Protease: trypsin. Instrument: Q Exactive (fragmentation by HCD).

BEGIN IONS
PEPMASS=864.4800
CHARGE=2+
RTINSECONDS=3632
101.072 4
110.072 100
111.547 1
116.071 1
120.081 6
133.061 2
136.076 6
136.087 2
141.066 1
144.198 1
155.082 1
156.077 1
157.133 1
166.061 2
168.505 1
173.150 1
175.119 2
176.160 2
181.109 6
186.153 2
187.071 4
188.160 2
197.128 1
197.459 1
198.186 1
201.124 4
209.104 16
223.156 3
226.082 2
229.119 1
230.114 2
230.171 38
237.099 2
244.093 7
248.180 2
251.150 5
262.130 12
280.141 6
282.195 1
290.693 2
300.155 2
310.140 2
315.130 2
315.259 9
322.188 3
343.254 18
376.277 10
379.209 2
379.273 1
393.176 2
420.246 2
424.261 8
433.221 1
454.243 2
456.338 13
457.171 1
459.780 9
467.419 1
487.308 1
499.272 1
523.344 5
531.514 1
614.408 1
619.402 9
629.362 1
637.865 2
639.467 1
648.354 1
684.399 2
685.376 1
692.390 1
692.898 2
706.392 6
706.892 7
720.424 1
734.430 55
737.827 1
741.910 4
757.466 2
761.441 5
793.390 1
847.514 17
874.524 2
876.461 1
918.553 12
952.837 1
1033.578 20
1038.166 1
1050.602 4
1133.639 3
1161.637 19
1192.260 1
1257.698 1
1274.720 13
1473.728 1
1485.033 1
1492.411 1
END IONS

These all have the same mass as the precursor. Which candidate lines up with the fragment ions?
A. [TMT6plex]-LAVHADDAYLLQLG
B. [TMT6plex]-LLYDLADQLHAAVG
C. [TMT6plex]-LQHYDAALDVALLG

Answer: B
Ion types: b and y; matched: 2 for A, 12 for B and 1 for C.

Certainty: 0.99
Matched peaks: 454.243 = y5; 343.254 = b1; 456.338 = b2; 619.402 = b3; 734.430 = b4; 847.514 = b5; 918.553 = b6; 1033.578 = b7; 1161.637 = b8; 1274.720 = b9; 706.392 = b10 2+; 741.910 = b11 2+; 793.390 = y8-NH3; 1257.698 = b9-NH3; 315.259 = a1; 1133.639 = a8; 181.109 = HA-CO internal; 187.071 = AD internal; 201.124 = DL-CO internal; 209.104 = HA internal; 223.156 = LH-CO internal; 229.119 = DL internal; 244.093 = DQ internal; 251.150 = LH internal; 280.141 = HAA internal; 300.155 = DLA internal; 315.130 = ADQ internal; 322.188 = LHA internal; 379.209 = QLH internal; 101.072 = Q immonium; 110.072 = H immonium; 136.076 = Y immonium; 230.171 = intact tag; 706.892 = b10 2+ isotope